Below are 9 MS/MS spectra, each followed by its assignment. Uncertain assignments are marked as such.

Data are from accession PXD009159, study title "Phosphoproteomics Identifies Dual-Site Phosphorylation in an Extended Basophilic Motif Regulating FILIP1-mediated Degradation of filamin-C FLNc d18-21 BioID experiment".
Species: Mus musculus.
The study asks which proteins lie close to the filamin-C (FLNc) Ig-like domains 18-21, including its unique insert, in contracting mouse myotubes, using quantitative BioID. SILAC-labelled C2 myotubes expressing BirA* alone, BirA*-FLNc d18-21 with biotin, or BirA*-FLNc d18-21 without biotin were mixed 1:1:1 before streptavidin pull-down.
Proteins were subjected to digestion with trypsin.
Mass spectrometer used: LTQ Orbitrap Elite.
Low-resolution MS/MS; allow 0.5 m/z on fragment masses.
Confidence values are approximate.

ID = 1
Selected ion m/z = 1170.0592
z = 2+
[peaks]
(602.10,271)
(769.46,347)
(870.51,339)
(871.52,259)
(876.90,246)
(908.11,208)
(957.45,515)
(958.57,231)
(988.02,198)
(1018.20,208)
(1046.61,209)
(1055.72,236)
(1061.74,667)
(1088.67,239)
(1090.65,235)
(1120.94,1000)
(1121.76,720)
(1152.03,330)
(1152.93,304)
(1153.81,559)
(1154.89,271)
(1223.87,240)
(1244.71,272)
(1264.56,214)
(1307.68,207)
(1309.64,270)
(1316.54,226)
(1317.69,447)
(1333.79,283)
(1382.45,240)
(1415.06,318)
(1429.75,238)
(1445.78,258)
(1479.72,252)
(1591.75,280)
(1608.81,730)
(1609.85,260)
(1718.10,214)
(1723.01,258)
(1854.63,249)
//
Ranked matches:
#1 TQQEMLYQTQMSTFIQEPK[+8.0142], 99%
Mods: a heavy SILAC label on K19
Cleavages seen: 8 of 18
Fragment annotation: 769.46 -> y6, 870.51 -> y7, 957.45 -> y8, 958.57 -> y8 M+1, 1046.61 -> y17-H2O(2+), 1055.72 -> y17(2+), 1088.67 -> y9, 1317.69 -> y11, 1445.78 -> y12, 1591.75 -> y13-NH3, 1608.81 -> y13, 1609.85 -> y13 M+1

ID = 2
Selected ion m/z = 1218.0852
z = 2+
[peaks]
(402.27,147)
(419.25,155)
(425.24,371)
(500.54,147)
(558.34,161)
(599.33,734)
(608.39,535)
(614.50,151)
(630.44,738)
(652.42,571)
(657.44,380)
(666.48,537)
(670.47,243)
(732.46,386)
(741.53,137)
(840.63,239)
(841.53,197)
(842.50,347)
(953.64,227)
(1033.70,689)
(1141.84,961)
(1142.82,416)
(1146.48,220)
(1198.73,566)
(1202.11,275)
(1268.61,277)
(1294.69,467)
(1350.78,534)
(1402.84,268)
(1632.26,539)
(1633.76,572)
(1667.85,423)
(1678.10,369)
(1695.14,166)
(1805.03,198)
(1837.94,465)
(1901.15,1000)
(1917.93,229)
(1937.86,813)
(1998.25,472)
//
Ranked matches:
#1 TASEMVLADDNFSTIVAAVEEGR[+10.0083], 90%
Mods: a heavy SILAC label on R23
Cleavages seen: 9 of 22
Fragment annotation: 500.54 -> y4, 599.33 -> y5, 670.47 -> y6, 732.46 -> b7, 741.53 -> y7, 840.63 -> y8, 953.64 -> y9, 1033.70 -> b10, 1141.84 -> y11, 1142.82 -> y11 M+1, 1294.69 -> b12, 1402.84 -> y13, 1695.14 -> b16, 1917.93 -> b19-H2O

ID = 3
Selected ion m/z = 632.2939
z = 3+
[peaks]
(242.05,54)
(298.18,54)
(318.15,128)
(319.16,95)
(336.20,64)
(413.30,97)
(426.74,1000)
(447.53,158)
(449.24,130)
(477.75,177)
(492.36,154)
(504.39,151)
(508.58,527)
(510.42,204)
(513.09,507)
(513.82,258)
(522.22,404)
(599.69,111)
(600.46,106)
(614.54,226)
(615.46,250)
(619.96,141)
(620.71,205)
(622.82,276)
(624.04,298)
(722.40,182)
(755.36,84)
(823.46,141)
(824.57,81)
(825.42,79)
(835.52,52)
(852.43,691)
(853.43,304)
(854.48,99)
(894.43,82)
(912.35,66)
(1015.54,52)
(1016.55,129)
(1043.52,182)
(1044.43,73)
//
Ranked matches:
#1 ER[+10.0083]NTDQASMPDNTAAQK[+8.0142], 85%
Mods: a heavy SILAC label on R2 and a heavy SILAC label on K17
Cleavages seen: 4 of 16
Fragment annotation: 336.20 -> y3-H2O, 413.30 -> b7(2+), 426.74 -> y8(2+), 492.36 -> y9(2+), 513.09 -> b9-H2O(2+), 522.22 -> b9(2+), 755.36 -> y7, 835.52 -> y8-NH3, 852.43 -> y8, 853.43 -> y8 M+1, 894.43 -> b8-H2O, 912.35 -> b8, 1043.52 -> b9, 1044.43 -> b9 M+1

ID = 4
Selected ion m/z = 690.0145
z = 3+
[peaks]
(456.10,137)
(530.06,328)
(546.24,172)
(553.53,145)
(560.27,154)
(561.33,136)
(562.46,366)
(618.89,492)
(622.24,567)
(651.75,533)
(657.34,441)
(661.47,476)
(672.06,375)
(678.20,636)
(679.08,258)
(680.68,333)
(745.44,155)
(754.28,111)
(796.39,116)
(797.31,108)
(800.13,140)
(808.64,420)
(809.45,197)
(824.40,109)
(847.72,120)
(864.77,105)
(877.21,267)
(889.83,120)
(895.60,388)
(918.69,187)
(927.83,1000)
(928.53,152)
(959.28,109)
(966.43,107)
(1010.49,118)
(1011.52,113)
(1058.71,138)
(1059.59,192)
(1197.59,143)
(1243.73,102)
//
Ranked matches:
#1 DVTK[+8.0142]EDQGEYSFVVDGK[+8.0142]K[+8.0142], 99%
Mods: a heavy SILAC label on K4, a heavy SILAC label on K17 and a heavy SILAC label on K18
Cleavages seen: 10 of 17
Fragment annotation: 530.06 -> y9(2+), 562.46 -> y5, 618.89 -> y16(3+), 651.75 -> y17(3+), 661.47 -> y6, 754.28 -> b13(2+), 796.39 -> a7, 800.13 -> y14-H2O(2+), 808.64 -> y7, 809.45 -> y7 M+1, 824.40 -> b7, 877.21 -> y15(2+), 889.83 -> b16(2+), 895.60 -> y8, 918.69 -> y16-H2O(2+), 927.83 -> y16(2+), 1010.49 -> b9, 1058.71 -> y9

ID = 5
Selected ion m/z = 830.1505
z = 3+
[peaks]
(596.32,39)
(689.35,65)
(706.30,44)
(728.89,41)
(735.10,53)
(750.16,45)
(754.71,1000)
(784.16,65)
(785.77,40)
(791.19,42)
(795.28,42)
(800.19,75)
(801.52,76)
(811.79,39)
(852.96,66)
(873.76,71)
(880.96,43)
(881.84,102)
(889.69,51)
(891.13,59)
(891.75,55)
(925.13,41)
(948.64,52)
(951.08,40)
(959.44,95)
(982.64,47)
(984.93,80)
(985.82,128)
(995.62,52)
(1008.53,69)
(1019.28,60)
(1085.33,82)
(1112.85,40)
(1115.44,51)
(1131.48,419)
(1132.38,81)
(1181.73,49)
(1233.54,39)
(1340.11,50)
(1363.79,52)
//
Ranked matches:
#1 NLPISALVNVGAPVSPAQAGLPTR[+10.0083]K[+8.0142], 60%
Fragment annotation: 596.32 -> b6, 689.35 -> y6, 754.71 -> y23(3+), 784.16 -> y16(2+), 881.84 -> y18-H2O(2+) or y18-NH3(2+), 959.44 -> y9, 982.64 -> y20(2+), 985.82 -> b21(2+), 1131.48 -> y23(2+)

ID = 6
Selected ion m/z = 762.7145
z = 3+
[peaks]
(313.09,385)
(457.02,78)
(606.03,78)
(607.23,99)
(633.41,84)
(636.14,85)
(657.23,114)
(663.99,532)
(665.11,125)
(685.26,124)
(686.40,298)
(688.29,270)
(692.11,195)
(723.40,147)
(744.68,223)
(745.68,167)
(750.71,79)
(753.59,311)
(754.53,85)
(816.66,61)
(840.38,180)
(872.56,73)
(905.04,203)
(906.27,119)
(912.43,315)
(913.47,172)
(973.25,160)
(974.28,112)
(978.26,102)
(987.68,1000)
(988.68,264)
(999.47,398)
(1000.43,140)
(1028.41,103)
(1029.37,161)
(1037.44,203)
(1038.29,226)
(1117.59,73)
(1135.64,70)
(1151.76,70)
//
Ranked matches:
#1 LVEK[+8.0142]ESQESLK[+8.0142]SPEEEDQR[+10.0083], 99%
Mods: a heavy SILAC label on K4, a heavy SILAC label on K11 and a heavy SILAC label on R19
Cleavages seen: 9 of 18
Fragment annotation: 313.09 -> y2, 457.02 -> y7(2+), 607.23 -> b5, 686.40 -> y5, 688.29 -> b12(2+), 692.11 -> y17(3+), 840.38 -> y14(2+), 905.04 -> y15(2+), 912.43 -> y7, 913.47 -> y7 M+1, 973.25 -> y16(2+), 987.68 -> b17(2+), 999.47 -> y8, 1000.43 -> y8 M+1, 1037.44 -> y17(2+), 1117.59 -> y9-H2O, 1135.64 -> y9, 1151.76 -> b10

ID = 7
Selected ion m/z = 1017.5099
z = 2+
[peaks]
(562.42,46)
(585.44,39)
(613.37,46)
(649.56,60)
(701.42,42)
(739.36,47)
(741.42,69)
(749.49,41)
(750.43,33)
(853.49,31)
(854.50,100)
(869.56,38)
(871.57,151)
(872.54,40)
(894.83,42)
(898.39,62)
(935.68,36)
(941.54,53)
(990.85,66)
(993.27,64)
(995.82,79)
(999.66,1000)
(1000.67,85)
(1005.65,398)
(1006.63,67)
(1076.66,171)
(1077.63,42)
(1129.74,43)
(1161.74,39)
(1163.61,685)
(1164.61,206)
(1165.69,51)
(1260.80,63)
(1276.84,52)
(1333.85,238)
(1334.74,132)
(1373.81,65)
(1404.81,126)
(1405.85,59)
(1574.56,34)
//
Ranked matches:
#1 IMAENAAGISAPSATSPFYK[+8.0142], 90%
Mods: a heavy SILAC label on K20
Cleavages seen: 8 of 19
Fragment annotation: 562.42 -> y4, 613.37 -> b6-NH3, 649.56 -> y5, 701.42 -> b7, 741.42 -> b8-NH3, 853.49 -> b9-H2O, 854.50 -> b9-NH3, 871.57 -> b9, 872.54 -> b9 M+1, 941.54 -> b10-NH3, 1005.65 -> y9, 1006.63 -> y9 M+1, 1076.66 -> y10, 1077.63 -> y10 M+1, 1163.61 -> y11, 1164.61 -> y11 M+1, 1276.84 -> y12, 1333.85 -> y13, 1334.74 -> y13 M+1, 1404.81 -> y14, 1405.85 -> y14 M+1

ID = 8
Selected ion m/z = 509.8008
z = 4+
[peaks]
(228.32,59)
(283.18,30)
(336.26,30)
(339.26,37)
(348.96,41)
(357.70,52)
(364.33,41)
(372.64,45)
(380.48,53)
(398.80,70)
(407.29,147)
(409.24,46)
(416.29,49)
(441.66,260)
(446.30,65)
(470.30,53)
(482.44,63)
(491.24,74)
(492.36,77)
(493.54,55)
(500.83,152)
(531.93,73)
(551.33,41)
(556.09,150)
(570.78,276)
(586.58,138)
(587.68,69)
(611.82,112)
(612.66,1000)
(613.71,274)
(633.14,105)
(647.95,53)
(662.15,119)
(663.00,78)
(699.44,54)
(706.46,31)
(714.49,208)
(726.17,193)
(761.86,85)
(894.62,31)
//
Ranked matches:
#1 K[+8.0142]K[+8.0142]PAGPSVSELIVQAVSSSK[+8.0142], 90%
Mods: a heavy SILAC label on K1, a heavy SILAC label on K2 and a heavy SILAC label on K20
Cleavages seen: 7 of 19
Fragment annotation: 407.29 -> y8(2+), 416.29 -> y4, 441.66 -> b4, 556.09 -> b11(2+), 586.58 -> y6, 587.68 -> y6 M+1, 612.66 -> b12(2+), 662.15 -> b13(2+), 714.49 -> y7, 726.17 -> b14(2+), 761.86 -> b15(2+)

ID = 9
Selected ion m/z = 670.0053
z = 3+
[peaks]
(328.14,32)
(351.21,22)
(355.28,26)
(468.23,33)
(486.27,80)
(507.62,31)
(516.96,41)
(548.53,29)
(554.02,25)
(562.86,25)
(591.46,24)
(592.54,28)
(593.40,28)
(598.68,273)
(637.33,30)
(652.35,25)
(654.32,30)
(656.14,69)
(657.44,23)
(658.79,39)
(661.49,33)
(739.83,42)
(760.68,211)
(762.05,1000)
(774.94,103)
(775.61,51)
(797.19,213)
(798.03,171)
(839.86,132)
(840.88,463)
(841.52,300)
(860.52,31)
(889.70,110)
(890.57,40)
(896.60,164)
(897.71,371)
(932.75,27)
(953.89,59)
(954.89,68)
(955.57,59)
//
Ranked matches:
#1 VDISAPDVDVHGPDWHLK[+8.0142], 99%
Mods: a heavy SILAC label on K18
Cleavages seen: 6 of 17
Fragment annotation: 328.14 -> b3, 468.23 -> b5-H2O, 486.27 -> b5, 591.46 -> y4, 598.68 -> y16(3+), 762.05 -> y13(2+), 797.19 -> b8 or y14(2+), 840.88 -> y15(2+), 860.52 -> y7, 897.71 -> y16(2+), 954.89 -> y17(2+)